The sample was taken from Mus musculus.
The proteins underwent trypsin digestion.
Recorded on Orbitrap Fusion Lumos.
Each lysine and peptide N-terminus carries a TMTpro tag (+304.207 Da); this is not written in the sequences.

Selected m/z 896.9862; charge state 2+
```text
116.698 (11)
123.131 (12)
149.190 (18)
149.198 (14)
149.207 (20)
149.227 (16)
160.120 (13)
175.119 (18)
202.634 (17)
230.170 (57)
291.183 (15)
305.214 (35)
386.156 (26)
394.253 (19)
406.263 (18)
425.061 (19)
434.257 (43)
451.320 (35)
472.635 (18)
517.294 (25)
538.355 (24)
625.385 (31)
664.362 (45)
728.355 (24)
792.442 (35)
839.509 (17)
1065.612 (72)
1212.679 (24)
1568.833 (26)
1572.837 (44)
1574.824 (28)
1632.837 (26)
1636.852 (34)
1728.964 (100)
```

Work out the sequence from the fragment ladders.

Neutral precursor mass: 1791.958 Da, from m/z 896.9862 at charge 2+.

Series: y; read from: C-terminus; start: water plus a proton (19.018):
y1 451.320: +432.302 = K(+304.21)
y2 538.355: +87.035 = S
y3 625.385: +87.030 = S
y5 839.509: +214.124 = a gap that could be L/I + T
y7 1065.612: +226.103 = a gap that could be E + P
y8 1212.679: +147.067 = F
Last y -> MH+ (whole peptide): 580.29 = a gap that could be E + M(+15.99), after taking off the terminal +304.21

The b series goes from the N-terminus, and its starting value is a proton (1.007):
b1 434.257: +433.250 = E with the terminal +304.21
b3 728.355: +294.098 = a gap that could be F + M(+15.99), or M + Y

Across the two ladders, b 434.257 to the complement of y 1212.679: 147.04 = M(+15.99)

Combined: EM(+15.99)F(226.103 Da)(214.124 Da)SSK. These steps give only the mass of each gap.

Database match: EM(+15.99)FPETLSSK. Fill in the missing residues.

226.103 Da is PE, whose residues add up to 226.095.
214.124 Da is TL, whose residues add up to 214.132.
Its calculated mass is 1791.957 Da, and the precursor gives 1791.958.

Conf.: 0.99
Explained peaks:
| m/z | ion |
|---|---|
| 305.21 | whole tag |
| 406.26 | a1 |
| 434.26 | b1 |
| 451.32 | y1 |
| 517.29 | b2-64 |
| 538.36 | y2 |
| 625.39 | y3 |
| 664.36 | b3-64 |
| 728.36 | b3 |
| 839.51 | y5 |
| 1065.61 | y7 |
| 1212.68 | y8 |